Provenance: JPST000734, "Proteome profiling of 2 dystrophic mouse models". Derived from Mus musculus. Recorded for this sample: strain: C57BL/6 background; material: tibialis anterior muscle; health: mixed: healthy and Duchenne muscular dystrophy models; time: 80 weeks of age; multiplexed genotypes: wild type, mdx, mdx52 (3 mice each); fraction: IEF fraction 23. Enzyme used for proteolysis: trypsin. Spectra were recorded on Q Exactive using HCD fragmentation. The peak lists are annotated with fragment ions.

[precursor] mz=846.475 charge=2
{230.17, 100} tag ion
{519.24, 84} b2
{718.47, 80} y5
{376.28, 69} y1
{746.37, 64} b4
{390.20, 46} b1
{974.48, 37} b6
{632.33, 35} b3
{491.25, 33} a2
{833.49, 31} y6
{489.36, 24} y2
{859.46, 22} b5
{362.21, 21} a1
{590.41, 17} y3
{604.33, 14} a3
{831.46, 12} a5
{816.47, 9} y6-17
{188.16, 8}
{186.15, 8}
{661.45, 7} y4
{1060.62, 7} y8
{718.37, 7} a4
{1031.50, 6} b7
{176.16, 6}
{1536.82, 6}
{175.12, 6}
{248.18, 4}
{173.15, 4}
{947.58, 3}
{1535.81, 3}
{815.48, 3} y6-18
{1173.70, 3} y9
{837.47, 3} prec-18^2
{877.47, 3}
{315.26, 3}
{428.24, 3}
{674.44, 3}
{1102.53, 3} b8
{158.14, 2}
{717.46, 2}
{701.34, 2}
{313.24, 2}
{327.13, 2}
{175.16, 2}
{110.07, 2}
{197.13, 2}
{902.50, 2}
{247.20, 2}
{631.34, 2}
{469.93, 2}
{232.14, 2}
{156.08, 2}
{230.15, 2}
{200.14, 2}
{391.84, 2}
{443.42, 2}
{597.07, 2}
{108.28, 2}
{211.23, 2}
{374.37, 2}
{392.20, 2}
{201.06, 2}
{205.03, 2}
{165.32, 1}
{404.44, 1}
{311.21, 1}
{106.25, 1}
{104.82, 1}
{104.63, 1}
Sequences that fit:
#1 [TMT6plex]-C[Carbamidomethyl]EININ[Deamidated]GATLK[TMT6plex] (99%)
Modifications: a TMT 6/10/11-plex tag on the N-terminus, carbamidomethylation on C1, deamidation on N6 and a TMT 6/10/11-plex tag on K11
Elemental formula: C67[13C]8H128N16[15N]2O23S
Calculated mass: 1690.9330 Da
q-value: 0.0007
Measured neutral mass: 1690.935 Da
Order not shown by the fragments: none